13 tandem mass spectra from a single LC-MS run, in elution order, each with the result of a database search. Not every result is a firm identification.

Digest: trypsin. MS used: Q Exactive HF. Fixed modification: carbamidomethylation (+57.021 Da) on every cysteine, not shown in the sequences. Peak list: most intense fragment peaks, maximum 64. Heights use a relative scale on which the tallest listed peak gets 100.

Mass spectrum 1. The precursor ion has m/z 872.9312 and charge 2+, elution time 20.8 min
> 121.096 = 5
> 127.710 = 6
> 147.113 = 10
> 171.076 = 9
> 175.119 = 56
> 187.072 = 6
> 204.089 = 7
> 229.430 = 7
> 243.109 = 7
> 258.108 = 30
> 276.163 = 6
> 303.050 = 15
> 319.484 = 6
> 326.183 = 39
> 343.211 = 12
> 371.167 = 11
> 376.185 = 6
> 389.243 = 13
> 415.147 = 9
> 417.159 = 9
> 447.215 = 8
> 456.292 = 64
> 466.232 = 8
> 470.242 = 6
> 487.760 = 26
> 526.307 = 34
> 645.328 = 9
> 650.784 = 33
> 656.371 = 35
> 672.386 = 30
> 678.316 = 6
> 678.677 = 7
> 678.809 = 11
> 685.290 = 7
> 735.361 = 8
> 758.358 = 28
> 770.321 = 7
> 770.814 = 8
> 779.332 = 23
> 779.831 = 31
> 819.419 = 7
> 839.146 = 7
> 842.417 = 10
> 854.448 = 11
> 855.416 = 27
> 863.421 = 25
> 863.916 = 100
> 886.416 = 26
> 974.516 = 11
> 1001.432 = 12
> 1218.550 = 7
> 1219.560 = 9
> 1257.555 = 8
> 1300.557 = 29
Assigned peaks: 175.119 [y(1)], 243.109 [b(2)], 276.163 [y(2)], 371.167 [b(3)], 389.243 [y(3)], 470.242 [b(4)], 487.760 [y(7) 2+], 526.307 [y(4)], 678.316 [b(11) 2+], 863.421 [precursor-H2O 2+], 863.916 [precursor-NH3 2+], 974.516 [y(7)], 1218.550 [b(10)], 1219.560 [b(10) 13C]
ID: NQQVANDRYEHLTR picked at isotope +1, probability 99%
Formula: C72H114N26O25
Stretches of unproven order: N1-Q2, A5-D7, R8-E10

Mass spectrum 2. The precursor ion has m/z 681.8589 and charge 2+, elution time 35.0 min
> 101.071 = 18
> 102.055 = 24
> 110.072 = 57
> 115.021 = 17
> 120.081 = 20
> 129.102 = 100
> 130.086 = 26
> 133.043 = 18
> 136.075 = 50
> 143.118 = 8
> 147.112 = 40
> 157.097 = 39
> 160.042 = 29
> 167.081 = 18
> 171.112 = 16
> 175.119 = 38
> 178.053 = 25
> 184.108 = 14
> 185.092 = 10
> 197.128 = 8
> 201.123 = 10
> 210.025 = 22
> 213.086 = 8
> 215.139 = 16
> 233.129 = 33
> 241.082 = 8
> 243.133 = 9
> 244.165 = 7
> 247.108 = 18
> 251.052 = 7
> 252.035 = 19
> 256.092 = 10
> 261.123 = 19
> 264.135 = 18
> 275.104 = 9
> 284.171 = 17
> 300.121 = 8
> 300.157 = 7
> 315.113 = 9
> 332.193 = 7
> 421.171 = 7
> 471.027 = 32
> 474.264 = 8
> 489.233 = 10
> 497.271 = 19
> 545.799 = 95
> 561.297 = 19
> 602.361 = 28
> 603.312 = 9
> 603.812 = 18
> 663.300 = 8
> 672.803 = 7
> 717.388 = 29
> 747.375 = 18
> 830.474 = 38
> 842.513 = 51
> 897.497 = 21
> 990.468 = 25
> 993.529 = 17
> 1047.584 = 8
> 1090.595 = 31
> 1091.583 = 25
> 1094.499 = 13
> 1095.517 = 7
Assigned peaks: 102.055 [imm(E)], 129.102 [a(2)], 136.075 [imm(Y)], 157.097 [b(2)], 175.119 [y(1)], 300.157 [int. EAV], 474.264 [y(4)], 489.233 [int. DPYL], 497.271 [y(8) 2+], 545.799 [y(9) 2+], 602.361 [y(5)], 603.312 [y(10) 2+], 603.812 [y(10) 2+ 13C], 717.388 [y(6)], 830.474 [y(7)], 993.529 [y(8)], 1090.595 [y(9)]
ID: GVDPYLDKEAVR picked at isotope +1, probability 99%
Formula: C60H96N16O20
Stretches of unproven order: G1-V2, E9-V11

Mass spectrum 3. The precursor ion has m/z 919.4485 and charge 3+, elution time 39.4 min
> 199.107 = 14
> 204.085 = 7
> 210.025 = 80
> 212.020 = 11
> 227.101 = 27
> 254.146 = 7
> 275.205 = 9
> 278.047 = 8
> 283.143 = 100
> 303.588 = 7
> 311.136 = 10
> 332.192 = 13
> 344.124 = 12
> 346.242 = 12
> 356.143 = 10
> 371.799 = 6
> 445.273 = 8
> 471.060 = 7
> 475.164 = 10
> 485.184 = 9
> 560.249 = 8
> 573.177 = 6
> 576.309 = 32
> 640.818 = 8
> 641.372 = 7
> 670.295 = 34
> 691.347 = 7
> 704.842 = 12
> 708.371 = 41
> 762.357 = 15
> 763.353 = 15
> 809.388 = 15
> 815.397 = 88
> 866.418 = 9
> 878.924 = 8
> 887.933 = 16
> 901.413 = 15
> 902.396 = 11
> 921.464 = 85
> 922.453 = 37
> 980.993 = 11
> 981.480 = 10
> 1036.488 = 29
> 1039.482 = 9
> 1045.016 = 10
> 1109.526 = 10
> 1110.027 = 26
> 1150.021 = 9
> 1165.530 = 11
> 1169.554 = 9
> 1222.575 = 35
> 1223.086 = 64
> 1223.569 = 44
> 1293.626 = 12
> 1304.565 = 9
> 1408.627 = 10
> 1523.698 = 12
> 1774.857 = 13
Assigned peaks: 254.146 [int. PVG], 275.205 [y(2)], 283.143 [a(2)], 311.136 [b(2)], 346.242 [y(3)], 356.143 [int. PEE], 485.184 [int. PEEE], 670.295 [int. PEEEGK], 704.842 [y(12) 2+], 815.397 [y(22) 3+], 878.924 [y(16)-H2O 2+], 887.933 [y(16) 2+], 921.464 [y(8)], 1036.488 [y(9)], 1045.016 [y(19) 2+], 1109.526 [y(20) 2+], 1110.027 [y(20) 2+ 13C], 1165.530 [y(10)], 1222.575 [y(22) 2+], 1223.086 [y(22) 2+ 13C], 1293.626 [y(11)], 1408.627 [y(12)], 1774.857 [y(16)]
ID: FYPEEEGKPVGIDKEDPAYEDAKK picked at isotope +2, probability 90%
Formula: C124H184N28O43
Stretches of unproven order: F1-Y2, P3-E4, E6-K8, P9-I12, P17-D21

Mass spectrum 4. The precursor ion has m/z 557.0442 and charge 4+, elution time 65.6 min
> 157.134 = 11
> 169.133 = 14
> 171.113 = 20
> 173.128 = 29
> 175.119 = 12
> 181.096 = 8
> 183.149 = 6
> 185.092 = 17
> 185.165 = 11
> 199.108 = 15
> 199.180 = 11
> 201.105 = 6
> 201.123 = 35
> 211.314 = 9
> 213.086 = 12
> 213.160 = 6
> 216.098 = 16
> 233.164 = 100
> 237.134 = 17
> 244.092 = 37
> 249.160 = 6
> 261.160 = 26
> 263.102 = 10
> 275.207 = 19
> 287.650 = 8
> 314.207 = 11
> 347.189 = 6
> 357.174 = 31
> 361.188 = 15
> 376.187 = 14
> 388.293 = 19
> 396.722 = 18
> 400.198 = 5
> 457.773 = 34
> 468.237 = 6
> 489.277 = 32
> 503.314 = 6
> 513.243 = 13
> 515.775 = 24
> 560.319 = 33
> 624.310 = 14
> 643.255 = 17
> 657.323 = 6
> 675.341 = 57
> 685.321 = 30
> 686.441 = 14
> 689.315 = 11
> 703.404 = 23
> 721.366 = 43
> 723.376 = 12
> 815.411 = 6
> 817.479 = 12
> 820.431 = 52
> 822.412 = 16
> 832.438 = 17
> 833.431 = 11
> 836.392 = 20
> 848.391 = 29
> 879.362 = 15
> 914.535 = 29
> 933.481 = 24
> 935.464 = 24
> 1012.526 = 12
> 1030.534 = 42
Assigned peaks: no assignments
ID: not identified

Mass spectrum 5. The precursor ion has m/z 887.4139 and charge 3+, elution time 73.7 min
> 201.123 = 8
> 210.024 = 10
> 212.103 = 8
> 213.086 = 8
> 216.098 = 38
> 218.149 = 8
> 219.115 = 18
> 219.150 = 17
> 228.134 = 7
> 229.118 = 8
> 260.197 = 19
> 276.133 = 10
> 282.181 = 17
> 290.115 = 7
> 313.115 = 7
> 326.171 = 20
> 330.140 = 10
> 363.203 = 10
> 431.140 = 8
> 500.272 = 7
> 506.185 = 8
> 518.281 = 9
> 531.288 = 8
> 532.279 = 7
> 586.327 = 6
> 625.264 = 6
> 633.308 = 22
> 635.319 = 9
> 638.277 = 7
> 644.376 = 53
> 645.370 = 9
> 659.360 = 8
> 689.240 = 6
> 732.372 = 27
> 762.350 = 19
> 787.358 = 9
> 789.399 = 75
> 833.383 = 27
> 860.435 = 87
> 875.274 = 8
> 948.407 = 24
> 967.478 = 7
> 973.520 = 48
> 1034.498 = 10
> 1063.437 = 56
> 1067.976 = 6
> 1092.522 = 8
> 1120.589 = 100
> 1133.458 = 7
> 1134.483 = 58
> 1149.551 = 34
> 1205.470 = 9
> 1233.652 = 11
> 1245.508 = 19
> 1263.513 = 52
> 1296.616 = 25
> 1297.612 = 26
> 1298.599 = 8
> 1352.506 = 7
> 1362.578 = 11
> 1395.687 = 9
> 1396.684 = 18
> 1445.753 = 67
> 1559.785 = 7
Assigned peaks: 201.123 [int. VE-CO], 229.118 [int. VE], 260.197 [y(2)], 276.133 [int. FQ], 282.181 [int. PAI], 363.203 [b(3)], 431.140 [int. EADD], 500.272 [y(4)-H2O], 506.185 [int. FQDD], 518.281 [y(4)], 531.288 [b(5)], 633.308 [y(5)], 644.376 [b(6)], 762.350 [y(6)], 833.383 [y(7)], 948.407 [y(8)], 1063.437 [y(9)], 1134.483 [y(10)], 1149.551 [b(10)], 1245.508 [y(11)-H2O], 1263.513 [y(11)], 1296.616 [b(11)], 1297.612 [b(11) 13C], 1362.578 [y(12)], 1395.687 [b(12)], 1396.684 [b(12) 13C]
ID: KYAPAIFQDDFVEADDAEDEEIK picked at isotope +2, probability 99%
Formula: C118H172N26O44
Stretches of unproven order: K1-A3, P4-A5, F7-D10, I22-K23

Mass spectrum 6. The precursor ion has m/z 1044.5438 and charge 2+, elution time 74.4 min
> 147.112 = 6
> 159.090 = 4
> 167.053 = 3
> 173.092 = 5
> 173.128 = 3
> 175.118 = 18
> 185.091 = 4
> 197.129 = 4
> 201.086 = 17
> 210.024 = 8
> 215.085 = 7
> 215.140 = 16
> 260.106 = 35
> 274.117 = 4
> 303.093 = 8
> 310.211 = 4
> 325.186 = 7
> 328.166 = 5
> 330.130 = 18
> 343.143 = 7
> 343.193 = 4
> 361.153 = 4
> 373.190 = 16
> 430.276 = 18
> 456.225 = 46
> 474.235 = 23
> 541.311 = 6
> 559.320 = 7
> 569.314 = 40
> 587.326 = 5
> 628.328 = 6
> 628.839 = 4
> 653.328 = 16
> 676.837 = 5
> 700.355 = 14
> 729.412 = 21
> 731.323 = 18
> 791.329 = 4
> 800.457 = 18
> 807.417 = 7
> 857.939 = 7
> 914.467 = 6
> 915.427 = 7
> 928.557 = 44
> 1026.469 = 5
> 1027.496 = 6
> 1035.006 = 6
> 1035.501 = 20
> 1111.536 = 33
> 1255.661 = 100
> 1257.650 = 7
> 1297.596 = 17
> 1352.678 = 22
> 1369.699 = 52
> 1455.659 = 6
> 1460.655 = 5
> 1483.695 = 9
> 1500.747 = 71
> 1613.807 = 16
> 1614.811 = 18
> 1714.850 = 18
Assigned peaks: 173.092 [int. EA-CO], 175.118 [y(1)], 201.086 [int. EA], 343.143 [int. MNP], 430.276 [y(4)], 456.225 [b(5)-H2O], 474.235 [b(5)], 541.311 [y(5)-H2O], 559.320 [y(5)], 569.314 [b(6)-H2O], 587.326 [b(6)], 628.328 [y(12) 2+], 676.837 [y(13)-NH3 2+], 700.355 [b(7)-H2O], 729.412 [y(7)], 800.457 [y(8)], 807.417 [y(15) 2+], 928.557 [y(9)], 1026.469 [b(10)-H2O], 1255.661 [y(12)], 1352.678 [y(13)-NH3], 1369.699 [y(13)], 1483.695 [y(14)-NH3], 1500.747 [y(14)], 1613.807 [y(15)], 1614.811 [y(15) 13C]
ID: ASMLAIMNPDDKAGLEAALR picked at isotope +1, probability 90%; or ASMALIMNPDDKAGLEAALR picked at isotope +1, probability 5%
Formula: C88H151N25O29S2
Stretches of unproven order: A1-A5, P9-D11, G14-L15, A17-L19

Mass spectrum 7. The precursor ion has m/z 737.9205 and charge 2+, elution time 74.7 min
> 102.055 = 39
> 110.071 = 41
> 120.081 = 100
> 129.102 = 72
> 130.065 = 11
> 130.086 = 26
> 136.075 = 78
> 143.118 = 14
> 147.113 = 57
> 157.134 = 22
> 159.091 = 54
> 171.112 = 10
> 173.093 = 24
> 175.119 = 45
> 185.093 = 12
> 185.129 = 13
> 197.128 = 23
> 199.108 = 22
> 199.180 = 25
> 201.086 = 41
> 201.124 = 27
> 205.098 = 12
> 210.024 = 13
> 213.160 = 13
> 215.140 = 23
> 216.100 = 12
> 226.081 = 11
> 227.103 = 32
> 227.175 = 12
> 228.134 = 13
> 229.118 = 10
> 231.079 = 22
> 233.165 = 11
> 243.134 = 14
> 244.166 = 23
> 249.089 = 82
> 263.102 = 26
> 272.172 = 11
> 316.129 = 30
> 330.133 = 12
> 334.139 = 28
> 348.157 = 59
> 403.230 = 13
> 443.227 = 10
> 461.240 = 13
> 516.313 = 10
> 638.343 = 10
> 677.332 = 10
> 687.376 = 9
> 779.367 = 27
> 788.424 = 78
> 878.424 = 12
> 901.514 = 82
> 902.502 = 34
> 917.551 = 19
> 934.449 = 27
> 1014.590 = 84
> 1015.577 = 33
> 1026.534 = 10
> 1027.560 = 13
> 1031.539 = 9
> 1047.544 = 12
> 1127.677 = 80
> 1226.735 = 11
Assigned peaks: 175.119 [y(1)], 185.093 [b(2)-CH4SO], 231.079 [b(2)-H2O], 249.089 [b(2)], 348.157 [b(3)], 443.227 [b(4)-H2O], 461.240 [b(4)], 687.376 [y(6)], 788.424 [y(7)], 901.514 [y(8)], 902.502 [b(8)], 1014.590 [y(9)], 1127.677 [y(10)], 1226.735 [y(11)]
ID: M[+15.9949]TVLLITNDVLAR, probability 99%
Formula: C64H115N17O20S
Stretches of unproven order: M1-T2, D9-A12

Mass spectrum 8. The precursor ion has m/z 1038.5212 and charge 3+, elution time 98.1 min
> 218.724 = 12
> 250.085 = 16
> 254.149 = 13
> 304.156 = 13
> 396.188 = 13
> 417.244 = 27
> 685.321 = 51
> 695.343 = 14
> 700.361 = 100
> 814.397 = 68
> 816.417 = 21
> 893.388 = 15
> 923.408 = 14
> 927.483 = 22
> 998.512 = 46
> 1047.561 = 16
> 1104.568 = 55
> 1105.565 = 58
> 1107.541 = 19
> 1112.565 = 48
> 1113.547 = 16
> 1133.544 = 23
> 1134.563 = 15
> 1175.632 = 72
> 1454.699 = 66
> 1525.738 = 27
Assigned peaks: 304.156 [y(2)], 417.244 [y(3)], 700.361 [y(6)], 814.397 [y(7)], 923.408 [b(11)-NH3], 927.483 [y(8)], 998.512 [y(9)], 1112.565 [y(10)], 1454.699 [y(14)], 1525.738 [y(15)]
ID: GAGTNGNTAPVYVIDGVAGGDINALNPADIER picked at isotope +2, probability 70%; or GAGTN[+0.9840]GNTAPVYVIDGVAGGDINALNPADIER picked at isotope +1, probability 15%

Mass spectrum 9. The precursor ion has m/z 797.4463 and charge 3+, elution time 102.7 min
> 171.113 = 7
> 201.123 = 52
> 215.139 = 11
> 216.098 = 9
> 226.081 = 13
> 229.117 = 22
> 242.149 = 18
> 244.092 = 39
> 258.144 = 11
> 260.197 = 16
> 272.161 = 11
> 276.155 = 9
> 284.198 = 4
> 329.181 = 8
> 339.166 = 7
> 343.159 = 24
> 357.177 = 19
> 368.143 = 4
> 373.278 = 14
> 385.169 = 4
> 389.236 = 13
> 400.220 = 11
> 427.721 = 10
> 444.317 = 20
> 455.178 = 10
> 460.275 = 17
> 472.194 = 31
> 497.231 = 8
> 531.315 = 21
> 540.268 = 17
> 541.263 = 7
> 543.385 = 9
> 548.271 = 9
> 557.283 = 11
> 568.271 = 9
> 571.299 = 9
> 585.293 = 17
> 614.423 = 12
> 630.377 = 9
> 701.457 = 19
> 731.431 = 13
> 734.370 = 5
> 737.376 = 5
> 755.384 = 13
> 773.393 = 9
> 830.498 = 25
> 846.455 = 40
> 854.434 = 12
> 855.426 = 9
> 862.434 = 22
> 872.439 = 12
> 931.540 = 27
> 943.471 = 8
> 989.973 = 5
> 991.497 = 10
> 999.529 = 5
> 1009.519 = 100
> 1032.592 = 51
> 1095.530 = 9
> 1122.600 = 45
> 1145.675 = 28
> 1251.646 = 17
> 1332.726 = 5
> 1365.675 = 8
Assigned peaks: 242.149 [int. AVA], 258.144 [int. SVA], 260.197 [y(2)], 272.161 [b(3)], 284.198 [int. VAI], 329.181 [int. SAVA], 373.278 [y(3)], 400.220 [b(4)], 444.317 [y(4)], 497.231 [b(5)-NH3], 543.385 [y(5)], 568.271 [b(6)-NH3], 585.293 [b(6)], 614.423 [y(6)], 701.457 [y(7)], 830.498 [y(8)], 854.434 [b(9)-H2O], 855.426 [b(9)-NH3], 872.439 [b(9)], 931.540 [y(9)], 943.471 [b(10)], 1032.592 [y(10)], 1145.675 [y(11)]
ID: SALQNATSVASTLLTTESAVAIIK picked at isotope +1, probability 98%
Formula: C103H181N27O37
Stretches of unproven order: S1-L3, N5-A6, T7-V9, S11-L13, I23-K24

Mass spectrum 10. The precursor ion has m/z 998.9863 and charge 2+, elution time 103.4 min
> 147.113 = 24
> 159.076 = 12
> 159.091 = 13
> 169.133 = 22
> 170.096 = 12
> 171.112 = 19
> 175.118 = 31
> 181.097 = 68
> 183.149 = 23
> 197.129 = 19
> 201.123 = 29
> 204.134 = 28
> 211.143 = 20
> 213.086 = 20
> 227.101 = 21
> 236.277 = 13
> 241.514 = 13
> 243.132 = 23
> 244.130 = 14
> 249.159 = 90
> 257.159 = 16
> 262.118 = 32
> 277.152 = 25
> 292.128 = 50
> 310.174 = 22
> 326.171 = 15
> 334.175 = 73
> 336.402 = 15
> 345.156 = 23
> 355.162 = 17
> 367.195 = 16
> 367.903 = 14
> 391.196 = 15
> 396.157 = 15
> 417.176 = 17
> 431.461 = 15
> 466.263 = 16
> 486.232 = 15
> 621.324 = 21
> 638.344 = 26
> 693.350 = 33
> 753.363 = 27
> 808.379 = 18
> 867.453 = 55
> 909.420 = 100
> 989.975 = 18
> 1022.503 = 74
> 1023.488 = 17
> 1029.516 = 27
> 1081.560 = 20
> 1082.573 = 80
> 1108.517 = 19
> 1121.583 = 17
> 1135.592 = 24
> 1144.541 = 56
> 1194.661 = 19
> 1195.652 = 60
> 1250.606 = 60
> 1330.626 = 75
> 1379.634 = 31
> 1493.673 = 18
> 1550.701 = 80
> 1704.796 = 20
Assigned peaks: 147.113 [y(1)], 159.091 [imm(W)], 292.128 [b(2)], 310.174 [y(2)], 621.324 [y(5)-NH3], 638.344 [y(5)], 753.363 [y(6)], 989.975 [precursor-NH3 2+], 1029.516 [y(8)], 1144.541 [y(9)], 1330.626 [y(10)], 1704.796 [y(14)]
ID: YQGGFIWDYIDQSIYK picked at isotope +1, probability 99%
Formula: C96H130N20O27
Stretches of unproven order: Y1-Q2, G3-I6, Y9-I10, Q12-I14

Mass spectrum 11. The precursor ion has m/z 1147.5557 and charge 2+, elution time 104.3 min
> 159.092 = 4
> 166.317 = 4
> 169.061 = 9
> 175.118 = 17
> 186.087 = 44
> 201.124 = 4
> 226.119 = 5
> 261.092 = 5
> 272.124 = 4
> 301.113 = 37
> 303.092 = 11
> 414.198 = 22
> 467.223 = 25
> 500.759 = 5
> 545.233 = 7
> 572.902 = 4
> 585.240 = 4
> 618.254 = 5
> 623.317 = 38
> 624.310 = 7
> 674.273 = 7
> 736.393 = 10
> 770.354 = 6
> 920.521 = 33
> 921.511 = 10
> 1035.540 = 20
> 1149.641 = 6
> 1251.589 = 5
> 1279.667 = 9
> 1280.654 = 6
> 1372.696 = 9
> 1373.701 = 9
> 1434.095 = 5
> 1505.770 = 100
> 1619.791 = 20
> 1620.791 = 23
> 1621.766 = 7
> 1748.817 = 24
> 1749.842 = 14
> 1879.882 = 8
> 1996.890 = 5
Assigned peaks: 169.061 [b(2)-NH3], 175.118 [y(1)], 186.087 [b(2)], 261.092 [int. ME], 301.113 [b(3)], 414.198 [b(4)], 467.223 [y(3)], 545.233 [b(5)], 623.317 [y(5)], 674.273 [b(6)], 736.393 [y(6)], 920.521 [y(8)], 1035.540 [y(9)], 1279.667 [y(11)], 1505.770 [y(13)], 1619.791 [y(14)], 1620.791 [y(14) 13C], 1879.882 [y(16)]
ID: NADIMENPEMLDALIGVYER picked at isotope +1, probability 80%; or NADIMEN[+0.9840]PEMLDALIGVYER, probability 20%

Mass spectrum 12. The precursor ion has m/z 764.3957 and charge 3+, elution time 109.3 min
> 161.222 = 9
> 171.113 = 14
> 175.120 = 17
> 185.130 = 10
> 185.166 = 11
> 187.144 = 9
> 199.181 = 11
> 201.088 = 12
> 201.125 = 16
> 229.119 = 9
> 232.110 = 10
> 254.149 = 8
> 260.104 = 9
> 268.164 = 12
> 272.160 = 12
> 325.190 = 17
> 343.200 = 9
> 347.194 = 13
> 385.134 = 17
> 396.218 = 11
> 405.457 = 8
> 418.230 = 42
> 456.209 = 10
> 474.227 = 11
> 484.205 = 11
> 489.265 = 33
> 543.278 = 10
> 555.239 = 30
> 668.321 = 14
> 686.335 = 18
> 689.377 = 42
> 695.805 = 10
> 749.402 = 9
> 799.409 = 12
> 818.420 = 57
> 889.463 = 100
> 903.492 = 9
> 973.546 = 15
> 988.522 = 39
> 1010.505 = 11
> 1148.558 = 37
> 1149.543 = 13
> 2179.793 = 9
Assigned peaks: 171.113 [int. VA], 201.088 [int. AE], 201.125 [int. SL], 232.110 [int. CV-CO], 254.149 [int. TGL-H2O], 260.104 [int. CV], 272.160 [int. TGL], 347.194 [y(3)], 385.134 [b(4)-H2O], 418.230 [y(4)], 484.205 [b(5)-H2O], 489.265 [y(5)], 555.239 [b(6)-H2O], 668.321 [b(7)-H2O], 686.335 [b(7)], 689.377 [y(7)], 799.409 [b(8)], 818.420 [y(8)], 889.463 [y(9)], 988.522 [y(10)], 1010.505 [b(11)-H2O], 1148.558 [y(11)]
ID: EGTDVAIIATGLCVAESLAAAEK picked at isotope +2, probability 90%
Formula: C97H165N25O36S
Stretches of unproven order: E1-I7, A9-L12, S17-L18, A21-K23

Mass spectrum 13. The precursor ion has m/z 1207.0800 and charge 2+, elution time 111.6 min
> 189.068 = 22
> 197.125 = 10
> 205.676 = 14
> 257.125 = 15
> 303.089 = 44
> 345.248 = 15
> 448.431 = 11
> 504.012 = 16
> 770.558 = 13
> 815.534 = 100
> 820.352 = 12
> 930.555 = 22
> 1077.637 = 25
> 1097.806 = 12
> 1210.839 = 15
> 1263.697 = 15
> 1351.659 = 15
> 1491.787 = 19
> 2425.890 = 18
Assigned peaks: 189.068 [b(2)], 257.125 [int. AQG], 345.248 [y(3)], 815.534 [y(7)], 930.555 [y(8)], 1077.637 [y(9)], 1263.697 [y(10)], 1491.787 [y(12)]
ID: GMAQGMDTEDLWFDPLFLVVK picked at isotope +1, probability 65%; or GMAQ[+0.9840]GMDTEDLWFDPLFLVVK, probability 25%